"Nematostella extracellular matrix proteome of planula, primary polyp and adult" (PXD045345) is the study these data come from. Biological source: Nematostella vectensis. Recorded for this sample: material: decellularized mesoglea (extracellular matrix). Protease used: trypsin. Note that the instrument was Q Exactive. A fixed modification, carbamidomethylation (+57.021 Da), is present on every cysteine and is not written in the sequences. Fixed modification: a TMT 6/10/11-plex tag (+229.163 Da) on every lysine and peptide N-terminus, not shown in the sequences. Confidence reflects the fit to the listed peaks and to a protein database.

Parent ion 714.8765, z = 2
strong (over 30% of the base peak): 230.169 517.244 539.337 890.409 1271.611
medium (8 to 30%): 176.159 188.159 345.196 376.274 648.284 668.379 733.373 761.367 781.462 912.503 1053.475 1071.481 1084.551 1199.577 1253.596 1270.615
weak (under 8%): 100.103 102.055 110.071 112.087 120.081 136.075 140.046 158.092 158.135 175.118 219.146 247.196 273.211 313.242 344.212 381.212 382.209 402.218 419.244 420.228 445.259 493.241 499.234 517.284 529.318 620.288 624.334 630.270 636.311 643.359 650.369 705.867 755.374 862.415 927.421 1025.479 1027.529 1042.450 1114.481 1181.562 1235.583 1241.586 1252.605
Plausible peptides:
  DGDMLEYK	0.99
Molecular formula: C57[13C]8H103N11[15N]2O20S; Monoisotopic mass: 1427.7372 Da; Error: +0.9 ppm; Intensity explained: 62%; Bonds covered: 7 of 7; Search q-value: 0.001; Protein match: Talin (NEMVEDRAFT_v1g159935, A7RL15); Residues: 76-83; Organism: Nematostella vectensis; Stretches of unproven order: none
Interpreted peaks: 102.06 is E immonium, 136.08 is Y immonium, 230.17 is tag ion, 345.20 is b1, 376.27 is y1, 402.22 is b2, 499.23 is b3-H2O, 517.24 is b3, 539.34 is y2, 620.29 is a4, 630.27 is b4-H2O, 648.28 is b4, 650.37 is y3-H2O, 668.38 is y3, 705.87 is precursor-H2O^2+, 733.37 is a5, 761.37 is b5, 781.46 is y4, 862.42 is a6, 890.41 is b6, 912.50 is y5, 1025.48 is a7, 1027.53 is y6, 1053.48 is b7, 1084.55 is y7